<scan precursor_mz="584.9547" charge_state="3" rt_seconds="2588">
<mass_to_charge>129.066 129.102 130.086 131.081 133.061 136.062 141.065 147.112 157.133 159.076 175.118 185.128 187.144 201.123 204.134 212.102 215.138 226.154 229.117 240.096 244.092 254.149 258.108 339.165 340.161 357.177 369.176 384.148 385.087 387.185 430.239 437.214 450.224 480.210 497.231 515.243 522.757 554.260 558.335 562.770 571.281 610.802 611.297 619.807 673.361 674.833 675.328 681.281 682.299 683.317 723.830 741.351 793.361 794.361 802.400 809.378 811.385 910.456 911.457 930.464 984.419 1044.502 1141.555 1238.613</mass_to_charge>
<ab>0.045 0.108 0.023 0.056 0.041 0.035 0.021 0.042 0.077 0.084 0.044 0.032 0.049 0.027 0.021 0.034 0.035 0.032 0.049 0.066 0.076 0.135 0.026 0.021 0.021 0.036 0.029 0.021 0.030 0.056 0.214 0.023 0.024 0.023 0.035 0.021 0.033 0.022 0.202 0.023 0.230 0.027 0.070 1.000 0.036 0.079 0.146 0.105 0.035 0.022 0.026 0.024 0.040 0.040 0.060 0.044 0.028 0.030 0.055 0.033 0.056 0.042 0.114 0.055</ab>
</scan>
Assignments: 131.08 is a2; 141.07 is b2-H2O; 159.08 is b2; 175.12 is y1; 187.14 is internal TL-CO; 201.12 is internal LD-CO; 212.10 is internal PN; 215.14 is internal TL; 226.15 is internal KP; 229.12 is internal LD; 240.10 is internal QE-H2O; 244.09 is internal DQ; 254.15 is b3-H2O; 258.11 is internal QE; 340.16 is internal PNQ; 357.18 is internal LDQ; 369.18 is b4-H2O; 387.19 is b4; 430.24 is y4; 437.21 is internal QPPN; 497.23 is b5-H2O; 515.24 is b5; 522.76 is y9²⁺; 558.34 is y5; 562.77 is y10-NH3²⁺; 571.28 is y10²⁺; 610.80 is y11-H2O²⁺; 611.30 is y11-NH3²⁺; 619.81 is y11²⁺; 673.36 is y6; 674.83 is y12-H2O²⁺; 675.33 is y12-NH3²⁺; 681.28 is internal PPNQED; 741.35 is y13²⁺; 802.40 is y7; 930.46 is y8; 1044.50 is y9; 1141.56 is y10; 1238.61 is y11
Assignment: GTLDQPPNQEDKPGTR [99%]
Source protein: CRACD like (CRACDL, A0A1D5Q703); Protein positions: 935-950; Species: Macaca mulatta; Measured neutral mass: 1751.842 Da; Residues the ladder does not order: G1-T2, P13-T15

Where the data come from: Species in the dataset: Macaca mulatta and Rattus norvegicus. Sample conditions: material: dorsolateral prefrontal cortex; time: 25.3 years of age; age group: aged; extract: heat-stable fraction, total lysate (unenriched). Proteins were proteolysed with trypsin. Spectra from Q Exactive.